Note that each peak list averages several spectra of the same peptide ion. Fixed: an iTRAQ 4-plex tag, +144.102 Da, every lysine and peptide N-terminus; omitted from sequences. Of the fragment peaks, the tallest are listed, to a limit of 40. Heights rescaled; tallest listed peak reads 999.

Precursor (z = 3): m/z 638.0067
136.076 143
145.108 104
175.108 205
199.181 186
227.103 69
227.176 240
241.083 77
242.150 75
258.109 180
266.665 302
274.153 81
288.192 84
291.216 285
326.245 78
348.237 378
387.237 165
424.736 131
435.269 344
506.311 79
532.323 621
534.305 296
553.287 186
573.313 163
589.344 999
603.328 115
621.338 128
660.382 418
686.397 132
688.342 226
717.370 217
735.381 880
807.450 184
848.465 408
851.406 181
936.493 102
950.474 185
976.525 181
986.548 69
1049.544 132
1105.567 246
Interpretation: ELFSNLQEFAGPSGK
Estimated confidence: near certain, 99%
Modified residues: only the fixed ones; Calculated mass: 1910.9982 Da; Share of listed intensity explained: 73%; Bonds covered: 14 of 14; Residues the ladder does not order: none
Labelled peaks:
* 145.11 = whole tag
* 242.15 = int LQ
* 258.11 = int QE
* 266.67 = y4 2+
* 274.15 = b1
* 291.22 = y1
* 348.24 = y2
* 387.24 = b2
* 435.27 = y3
* 506.31 = a3
* 532.32 = y4
* 534.31 = b3
* 589.34 = y5
* 603.33 = b4-H2O
* 621.34 = b4
* 660.38 = y6
* 717.37 = b5-H2O
* 735.38 = b5
* 807.45 = y7
* 848.47 = b6
* 936.49 = y8
* 976.53 = b7
* 1105.57 = b8

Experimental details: Biological source: Plasmodium falciparum. Ions fragmented via HCD.